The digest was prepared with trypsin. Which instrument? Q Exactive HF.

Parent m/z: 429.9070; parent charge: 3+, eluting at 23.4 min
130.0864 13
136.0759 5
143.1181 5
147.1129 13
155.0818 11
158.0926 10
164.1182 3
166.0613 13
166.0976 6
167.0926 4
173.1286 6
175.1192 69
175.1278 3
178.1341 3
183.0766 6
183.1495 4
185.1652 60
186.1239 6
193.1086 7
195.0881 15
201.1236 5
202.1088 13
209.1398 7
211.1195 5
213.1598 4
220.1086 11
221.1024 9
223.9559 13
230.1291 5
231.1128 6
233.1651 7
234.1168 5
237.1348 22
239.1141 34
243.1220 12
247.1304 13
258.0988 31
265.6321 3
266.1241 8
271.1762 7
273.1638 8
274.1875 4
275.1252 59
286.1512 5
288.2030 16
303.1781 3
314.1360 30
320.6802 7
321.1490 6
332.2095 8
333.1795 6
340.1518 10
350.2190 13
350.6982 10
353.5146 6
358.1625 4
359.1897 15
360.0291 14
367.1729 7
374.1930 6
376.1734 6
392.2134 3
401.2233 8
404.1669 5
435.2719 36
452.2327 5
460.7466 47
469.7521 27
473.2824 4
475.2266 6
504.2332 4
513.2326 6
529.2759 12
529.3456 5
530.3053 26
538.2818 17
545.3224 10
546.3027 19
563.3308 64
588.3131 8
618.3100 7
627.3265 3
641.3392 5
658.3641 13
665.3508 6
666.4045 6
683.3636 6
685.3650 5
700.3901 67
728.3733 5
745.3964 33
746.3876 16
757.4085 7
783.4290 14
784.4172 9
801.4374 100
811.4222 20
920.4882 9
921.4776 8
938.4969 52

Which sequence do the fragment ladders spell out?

The neutral mass calculated from the precursor m/z 429.9070 and charge 3+ is 1286.699 Da.

y series from the C-terminal end, starting value H2O + H+ (19.018):
y1 175.1192: +156.1014 = R
y2 288.2030: +113.0838 = L/I
y3 435.2719: +147.0689 = F
y4 563.3308: +128.0589 = Q
y5 700.3901: +137.0593 = H
y6 801.4374: +101.0473 = T
y7 938.4969: +137.0595 = H
Between the last y ion and the whole peptide (MH+): 349.21 = a gap, not read here

The b ladder begins at 1.007 (a proton) and is read from the N-terminus:
b2 213.1598: +212.1525 = a gap that may be L/I + V (this step gives no order)
b3 350.2190: +137.0592 = H

What the steps support is [gap 212.1525]HHTHQFLR; they leave the rest open. Mass does not tell L from I, so L stands for either.

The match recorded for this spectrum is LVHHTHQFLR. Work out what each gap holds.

LV accounts for the 212.1525 gap (calc. 212.152).
The peptide's calculated mass is 1286.700 Da.

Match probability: 99%
Fragment matches: 801.4374 -> y6; 175.1192 -> y1; 700.3901 -> y5; 563.3308 -> y4; 185.1652 -> a2; 275.1252 -> internal HH; 938.4969 -> y7; 460.7466 -> y7-18^2+; 435.2719 -> y3; 239.1141 -> internal HT; 469.7521 -> y7^2+; 237.1348 -> internal VH; 546.3027 -> y4-17; 538.2818 -> y8^2+; 288.2030 -> y2; 359.1897 -> y8^3+; 783.4290 -> y6-18; 350.2190 -> b3; 247.1304 -> internal HH-28; 529.2759 -> y8-18^2+; 158.0926 -> y1-17; 545.3224 -> y4-18; 350.6982 -> y5^2+; 221.1024 -> internal HT-18; 784.4172 -> y6-17; 920.4882 -> y7-18; 921.4776 -> y7-17; 332.2095 -> b3-18; 266.1241 -> internal HQ; 401.2233 -> y6^2+; 271.1762 -> y2-17; 367.1729 -> internal THQ; 209.1398 -> internal VH-28; 376.1734 -> internal HHT; 683.3636 -> y5-17; 374.1930 -> internal VHH; 513.2326 -> internal HHTH; 211.1195 -> internal HT-28; 504.2332 -> internal HTHQ; 213.1598 -> b2; 358.1625 -> internal HHT-18; 392.2134 -> y6-18^2+